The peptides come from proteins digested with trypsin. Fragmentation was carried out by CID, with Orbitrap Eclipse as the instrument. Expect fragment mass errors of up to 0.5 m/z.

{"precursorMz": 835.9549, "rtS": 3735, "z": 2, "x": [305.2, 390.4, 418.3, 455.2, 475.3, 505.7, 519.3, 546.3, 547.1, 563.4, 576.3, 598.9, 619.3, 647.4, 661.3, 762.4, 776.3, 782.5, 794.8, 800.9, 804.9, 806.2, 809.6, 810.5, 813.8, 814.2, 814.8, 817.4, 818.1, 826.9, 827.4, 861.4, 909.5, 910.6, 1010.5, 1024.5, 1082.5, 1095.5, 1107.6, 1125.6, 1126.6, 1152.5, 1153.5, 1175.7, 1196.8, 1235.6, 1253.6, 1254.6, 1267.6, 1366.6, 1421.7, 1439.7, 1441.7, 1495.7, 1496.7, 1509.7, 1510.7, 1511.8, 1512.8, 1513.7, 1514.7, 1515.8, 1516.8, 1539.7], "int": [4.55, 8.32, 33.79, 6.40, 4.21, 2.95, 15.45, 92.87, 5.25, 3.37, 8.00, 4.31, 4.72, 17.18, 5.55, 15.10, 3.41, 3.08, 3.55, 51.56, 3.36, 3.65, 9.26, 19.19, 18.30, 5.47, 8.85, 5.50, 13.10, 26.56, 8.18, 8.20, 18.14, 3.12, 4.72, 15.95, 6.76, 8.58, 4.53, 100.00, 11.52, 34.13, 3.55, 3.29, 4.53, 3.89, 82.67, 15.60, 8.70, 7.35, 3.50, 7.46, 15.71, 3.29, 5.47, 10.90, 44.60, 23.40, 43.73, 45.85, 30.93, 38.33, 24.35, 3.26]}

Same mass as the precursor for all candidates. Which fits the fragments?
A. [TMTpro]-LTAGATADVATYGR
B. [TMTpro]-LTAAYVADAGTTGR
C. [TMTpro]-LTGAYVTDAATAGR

C - [TMTpro]-LTGAYVTDAATAGR.

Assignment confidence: 99%
Fragment annotation:
  475.3 y5
  546.3 y6
  661.3 y7
  762.4 y8
  861.4 y9
  1024.5 y10
  1095.5 y11
  1152.5 y12
  1253.6 y13
  418.3 b1
  519.3 b2
  576.3 b3
  647.4 b4
  810.5 b5
  909.5 b6
  1010.5 b7
  1125.6 b8
  1196.8 b9
  1267.6 b10
  1439.7 b12
  1496.7 b13
  1235.6 y13-H2O
  1107.6 b8-H2O
  1421.7 b12-H2O
  390.4 a1
  619.3 a4
  782.5 a5
  826.9 p-H2O(2+)
  547.1 y6 M+1
  910.6 b6 M+1
  1126.6 b8 M+1
  1153.5 y12 M+1
  1254.6 y13 M+1